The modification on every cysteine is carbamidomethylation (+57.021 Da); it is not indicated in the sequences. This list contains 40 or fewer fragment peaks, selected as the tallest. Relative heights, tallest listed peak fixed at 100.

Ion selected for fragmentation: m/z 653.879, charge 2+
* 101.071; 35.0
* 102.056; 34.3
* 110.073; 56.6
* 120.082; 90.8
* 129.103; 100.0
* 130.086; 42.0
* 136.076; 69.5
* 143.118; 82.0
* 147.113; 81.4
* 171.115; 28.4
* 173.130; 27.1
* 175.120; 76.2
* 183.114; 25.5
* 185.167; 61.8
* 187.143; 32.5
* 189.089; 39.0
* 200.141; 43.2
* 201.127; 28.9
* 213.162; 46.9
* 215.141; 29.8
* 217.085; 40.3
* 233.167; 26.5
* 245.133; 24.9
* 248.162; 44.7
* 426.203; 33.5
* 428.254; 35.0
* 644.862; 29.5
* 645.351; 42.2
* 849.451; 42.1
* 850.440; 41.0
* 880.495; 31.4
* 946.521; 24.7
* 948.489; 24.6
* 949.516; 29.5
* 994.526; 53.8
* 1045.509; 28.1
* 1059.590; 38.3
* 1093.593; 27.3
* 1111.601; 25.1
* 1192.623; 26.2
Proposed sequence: GK[Methyl]LDVQFSGLTK
How sure: uncertain, 40%
Alternative assignments: other (uncertain, 60%)
Peak assignments:
* 129.103 = y1-18
* 120.082 = F immonium
* 147.113 = y1
* 994.526 = y9
* 248.162 = y2
* 200.141 = b2
* 130.086 = y1-17
* 1059.590 = b10
* 428.254 = b4
* 101.071 = Q immonium
* 183.114 = b2-17

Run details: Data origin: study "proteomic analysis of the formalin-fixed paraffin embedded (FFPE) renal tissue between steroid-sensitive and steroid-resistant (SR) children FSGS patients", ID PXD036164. In terms of species, the sample is from Homo sapiens. Proteins were subjected to digestion with trypsin. Fragmentation: HCD; instrument: Q Exactive HF.